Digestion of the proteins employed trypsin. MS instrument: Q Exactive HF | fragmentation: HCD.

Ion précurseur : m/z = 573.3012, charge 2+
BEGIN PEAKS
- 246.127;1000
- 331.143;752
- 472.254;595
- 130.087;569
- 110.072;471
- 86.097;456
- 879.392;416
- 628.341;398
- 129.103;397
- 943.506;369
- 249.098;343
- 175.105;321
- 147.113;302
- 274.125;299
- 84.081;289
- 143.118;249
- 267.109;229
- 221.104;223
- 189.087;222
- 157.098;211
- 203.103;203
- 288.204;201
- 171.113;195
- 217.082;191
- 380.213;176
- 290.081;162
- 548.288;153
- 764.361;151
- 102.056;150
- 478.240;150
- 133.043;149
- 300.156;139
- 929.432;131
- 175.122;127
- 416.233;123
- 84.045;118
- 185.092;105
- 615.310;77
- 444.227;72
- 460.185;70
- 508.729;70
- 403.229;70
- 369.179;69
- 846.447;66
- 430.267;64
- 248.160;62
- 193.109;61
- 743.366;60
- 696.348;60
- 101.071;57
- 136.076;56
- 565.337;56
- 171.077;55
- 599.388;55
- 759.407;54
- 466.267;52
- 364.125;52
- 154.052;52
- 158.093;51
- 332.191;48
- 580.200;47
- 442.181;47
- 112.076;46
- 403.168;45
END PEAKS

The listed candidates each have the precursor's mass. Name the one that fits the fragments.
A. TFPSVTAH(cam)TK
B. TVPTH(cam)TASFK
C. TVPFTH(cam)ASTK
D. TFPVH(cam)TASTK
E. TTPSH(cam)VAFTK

TTPSH(cam)VAFTK, listed as E.

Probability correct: 0.90
Assignments:
147.113: y1
248.160: y2
466.267: y4
565.337: y5
759.407: y6
380.213: y6^2+
846.447: y7
943.506: y8
472.254: y8^2+
203.103: b2
300.156: b3
129.103: y1-H2O
130.087: y1-NH3
185.092: b2-H2O
369.179: b4-H2O
175.105: a2
478.240: int(PSH(cam)V)
696.348: int(PSH(cam)VAF)
84.081: imm(K-NH3)
110.072: imm(H)